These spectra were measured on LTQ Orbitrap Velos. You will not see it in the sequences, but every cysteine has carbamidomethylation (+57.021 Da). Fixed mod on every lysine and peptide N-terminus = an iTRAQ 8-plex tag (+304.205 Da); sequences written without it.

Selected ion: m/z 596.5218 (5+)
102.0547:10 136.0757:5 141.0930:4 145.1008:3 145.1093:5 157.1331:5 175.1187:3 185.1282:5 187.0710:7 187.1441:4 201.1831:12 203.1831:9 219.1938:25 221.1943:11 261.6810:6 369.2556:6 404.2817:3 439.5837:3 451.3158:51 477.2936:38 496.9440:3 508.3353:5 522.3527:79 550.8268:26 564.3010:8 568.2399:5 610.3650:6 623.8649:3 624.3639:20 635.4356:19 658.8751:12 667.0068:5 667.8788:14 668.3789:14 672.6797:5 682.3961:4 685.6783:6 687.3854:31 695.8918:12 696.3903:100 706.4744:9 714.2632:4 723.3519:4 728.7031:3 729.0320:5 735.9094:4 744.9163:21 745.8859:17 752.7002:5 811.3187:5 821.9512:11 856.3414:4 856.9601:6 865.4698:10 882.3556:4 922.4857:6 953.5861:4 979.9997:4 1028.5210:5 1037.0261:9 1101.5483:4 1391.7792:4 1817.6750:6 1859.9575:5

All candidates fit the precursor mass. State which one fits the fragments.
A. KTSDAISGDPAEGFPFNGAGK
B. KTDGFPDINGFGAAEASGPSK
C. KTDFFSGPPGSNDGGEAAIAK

C: KTDFFSGPPGSNDGGEAAIAK. Matched b and y ions per candidate: 3 for A, 4 for B and 21 for C.

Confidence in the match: 0.99
Ion assignments:
102.0547: immonium E
157.1331: AI-CO internal
185.1282: AI internal
187.0710: GE internal
261.6810: y(2)^2+
369.2556: b(1)^2+
451.3158: y(1)
477.2936: b(3)^2+
522.3527: y(2)
550.8268: b(4)^2+
568.2399: PPGSND internal
624.3639: b(5)^2+
635.4356: y(3)
658.8751: b(6)-H2O^2+
667.8788: b(6)^2+
668.3789: b(6)^2+ isotope
687.3854: b(7)-H2O^2+
696.3903: b(7)^2+
706.4744: y(4)
735.9094: b(8)-H2O^2+
744.9163: b(8)^2+
745.8859: y(13)^2+
821.9512: b(10)^2+
856.9601: b(11)-NH3^2+
865.4698: b(11)^2+
922.4857: b(12)^2+
953.5861: b(3)
979.9997: b(13)^2+
1028.5210: b(15)-NH3^2+
1037.0261: b(15)^2+
1101.5483: b(16)^2+
1391.7792: b(7)